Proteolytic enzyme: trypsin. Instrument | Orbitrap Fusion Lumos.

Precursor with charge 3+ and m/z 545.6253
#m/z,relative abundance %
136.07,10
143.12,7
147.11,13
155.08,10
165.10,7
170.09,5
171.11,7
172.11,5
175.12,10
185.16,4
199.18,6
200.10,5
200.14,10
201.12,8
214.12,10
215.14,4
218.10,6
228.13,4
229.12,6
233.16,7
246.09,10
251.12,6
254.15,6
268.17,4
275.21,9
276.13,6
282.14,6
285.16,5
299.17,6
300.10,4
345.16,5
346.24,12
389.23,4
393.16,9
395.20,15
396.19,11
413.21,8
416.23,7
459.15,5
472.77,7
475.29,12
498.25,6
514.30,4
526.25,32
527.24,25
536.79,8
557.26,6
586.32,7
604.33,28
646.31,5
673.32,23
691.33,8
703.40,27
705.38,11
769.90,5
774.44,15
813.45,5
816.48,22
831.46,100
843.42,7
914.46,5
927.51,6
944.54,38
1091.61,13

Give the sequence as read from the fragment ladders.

Neutral precursor mass: 1633.854 Da, from m/z 545.6253 at charge 3+.

y series (read from the C-terminus; start 19.018, water plus a proton):
y1 147.11: +128.09 = K
y2 275.21: +128.10 = K
y3 346.24: +71.03 = A
y4 475.29: +129.05 = E
y5 604.33: +129.04 = E
y6 703.40: +99.07 = V
y7 774.44: +71.04 = A
y8 831.46: +57.02 = G
y9 944.54: +113.08 = L/I
y10 1091.61: +147.07 = F
The whole peptide (MH+) lies 543.25 above the last y ion, matching a gap, left open

The b ions, taken from the N-terminus, build up from a proton (1.007):
b2 200.10: +199.09 = a mass that would fit A + Q
b3 299.17: +99.07 = V
b4 413.21: +114.04 = N
b6 691.33: +278.12 = a mass that would fit F + M

Given the precursor mass, the b ion at 413.21 and the y ion at 1091.61 break bonds that are 131.05 apart: M

Sequence with mass gaps: <gap 199.09>VNMFLGAVEEAKK. Each L may be isoleucine.

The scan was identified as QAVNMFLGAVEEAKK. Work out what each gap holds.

The gap of 199.09 is QA, calculated 199.096.
The whole peptide comes to 1633.850 Da, against 1633.854 measured.

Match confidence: 99%
Assignments:
mz,ion
143.12,int AV-CO
147.11,y1+
171.11,int AV
172.11,a2+
200.10,b2+
200.14,int AK
201.12,int VE-CO
214.12,int VN
218.10,int NM-CO
228.13,int GAV
229.12,int VE
246.09,int NM
275.21,y2+
282.14,b3-NH3+
285.16,int AVN
299.17,b3+
345.16,int VNM
346.24,y3+
393.16,int NMF
395.20,b4-H2O+
396.19,b4-NH3+
413.21,b4+
416.23,y8++
472.77,y9++
475.29,y4+
526.25,b5-H2O+
527.24,b5-NH3+
586.32,y5-H2O+
604.33,y5+
673.32,b6-H2O+
691.33,b6+
703.40,y6+
774.44,y7+
813.45,y8-H2O+
831.46,y8+
843.42,b8-H2O+
914.46,b9-H2O+
927.51,y9-NH3+
944.54,y9+
1091.61,y10+